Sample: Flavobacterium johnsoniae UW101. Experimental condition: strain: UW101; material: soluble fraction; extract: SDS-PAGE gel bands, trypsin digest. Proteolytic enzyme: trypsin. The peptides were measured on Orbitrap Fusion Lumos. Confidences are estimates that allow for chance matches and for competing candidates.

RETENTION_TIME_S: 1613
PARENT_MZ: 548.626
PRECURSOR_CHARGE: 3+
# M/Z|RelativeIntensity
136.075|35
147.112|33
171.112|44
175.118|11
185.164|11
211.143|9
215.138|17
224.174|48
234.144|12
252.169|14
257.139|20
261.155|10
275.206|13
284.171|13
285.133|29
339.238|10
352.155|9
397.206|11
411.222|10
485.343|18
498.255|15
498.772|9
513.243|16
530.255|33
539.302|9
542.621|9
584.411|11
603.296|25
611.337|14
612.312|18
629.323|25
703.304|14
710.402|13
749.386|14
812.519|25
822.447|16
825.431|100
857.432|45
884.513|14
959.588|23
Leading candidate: RLTEELDFKLN[+0.9840]HK (45%)
Peak identities: y(1) at 147.112, y(2) at 284.171, parent-H2O+++ at 542.621, b(5) at 629.323, b(12)++ at 749.386, b(7) at 857.432